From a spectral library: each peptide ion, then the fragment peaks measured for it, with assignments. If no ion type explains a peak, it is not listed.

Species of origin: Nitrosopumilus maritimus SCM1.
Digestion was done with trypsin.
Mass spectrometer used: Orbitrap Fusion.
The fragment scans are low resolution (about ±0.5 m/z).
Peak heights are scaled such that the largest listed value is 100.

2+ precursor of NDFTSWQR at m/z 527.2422
120.09; 36 [F immonium]
159.07; 17 [W immonium]
175.08; 13 [y1]
202.10; 26 [a2]
213.09; 7 [b2-NH3]
230.09; 48 [b2]
303.18; 11 [y2]
360.17; 8 [b3-NH3]
377.20; 26 [b3]
378.18; 8 [b3 M+1]
461.17; 8 [b4-NH3]
489.27; 26 [y3]
490.34; 7 [y3 M+1]
576.31; 63 [y4]
577.32; 16 [y4 M+1]
660.39; 7 [y5-NH3]
677.41; 100 [y5]
678.37; 45 [y5 M+1]
824.49; 73 [y6]
825.46; 42 [y6 M+1]
939.48; 12 [y7]
Conf.: 99%

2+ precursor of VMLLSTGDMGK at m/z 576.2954
129.10; 66 [y1-H2O]
147.11; 15 [y1]
186.15; 9 [y2-H2O]
203.12; 85 [a2]
204.16; 22 [y2]
231.10; 87 [b2]
245.13; 10 [y5-H2O++]
335.20; 20 [y3]
344.19; 37 [b3]
608.32; 23 [y6]
695.32; 100 [y7]
696.35; 48 [y7 M+1]
808.45; 94 [y8]
809.38; 33 [y8 M+1]
921.52; 87 [y9]
922.53; 35 [y9 M+1]
1052.56; 18 [y10]
Conf.: 99%

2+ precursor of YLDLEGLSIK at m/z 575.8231
129.16; 8 [y1-H2O]
147.10; 7 [y1]
249.13; 78 [a2]
260.19; 5 [y2]
277.16; 16 [b2]
347.28; 10 [y3]
392.21; 16 [b3]
393.18; 5 [b3 M+1]
517.39; 21 [y5]
518.33; 5 [y5 M+1]
646.40; 13 [y6]
647.39; 7 [y6 M+1]
759.48; 21 [y7]
760.52; 12 [y7 M+1]
874.57; 100 [y8]
875.54; 39 [y8 M+1]
987.64; 18 [y9]
988.59; 8 [y9 M+1]
Conf.: 99%